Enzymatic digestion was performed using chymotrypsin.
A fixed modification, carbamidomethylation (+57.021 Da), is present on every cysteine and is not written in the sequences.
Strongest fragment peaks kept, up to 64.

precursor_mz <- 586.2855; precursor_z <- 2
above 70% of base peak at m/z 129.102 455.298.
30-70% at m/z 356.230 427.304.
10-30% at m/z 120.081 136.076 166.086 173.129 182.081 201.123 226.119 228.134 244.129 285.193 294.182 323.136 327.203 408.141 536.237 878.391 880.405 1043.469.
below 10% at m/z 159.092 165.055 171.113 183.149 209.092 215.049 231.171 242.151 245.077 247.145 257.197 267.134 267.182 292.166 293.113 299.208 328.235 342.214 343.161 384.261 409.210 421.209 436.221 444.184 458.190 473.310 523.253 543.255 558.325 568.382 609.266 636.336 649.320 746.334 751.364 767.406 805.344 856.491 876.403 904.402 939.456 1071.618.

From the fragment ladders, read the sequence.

The precursor ion (m/z 586.2855, charge 2+) has a neutral mass of 1170.556 Da.

The y series is read from the C-terminus and starts from water plus a proton (19.018):
y1 166.086: +147.068 = F
y2 294.182: +128.096 = K
y3 409.210: +115.028 = D
y4 523.253: +114.043 = N
y5 636.336: +113.083 = L/I
y6 751.364: +115.028 = D
y7 880.405: +129.041 = E
y8 1043.469: +163.064 = Y
Last y ion to MH+: 128.09 = K

b ladder as read from the N-terminus, with a proton (1.007) as the base:
b2 292.166: +291.159 = a mass that would fit K + Y
b3 421.209: +129.043 = E
b4 536.237: +115.028 = D
b5 649.320: +113.083 = L/I
b7 878.391: +229.071 = a mass that would fit D + N
End of the b ladder to MH+ - H2O: 275.16 = a mass that would fit F + K

Assigned peptide KYEDLNDKF, theoretical mass 1170.556 Da. The steps do not tell L from I, so the letters chosen there are not shown by the ladders.

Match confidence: very high, 99%
Fragment ions:
| m/z | ion |
|---|---|
| 120.081 | imm(F) |
| 136.076 | imm(Y) |
| 166.086 | y1 |
| 292.166 | b2 |
| 294.182 | y2 |
| 343.161 | internal-DLN |
| 408.141 | internal-YED |
| 409.210 | y3 |
| 421.209 | b3 |
| 458.190 | internal-DLND |
| 523.253 | y4 |
| 536.237 | b4 |
| 636.336 | y5 |
| 649.320 | b5 |
| 746.334 | b6-NH3 |
| 751.364 | y6 |
| 878.391 | b7 |
| 880.405 | y7 |
| 1043.469 | y8 |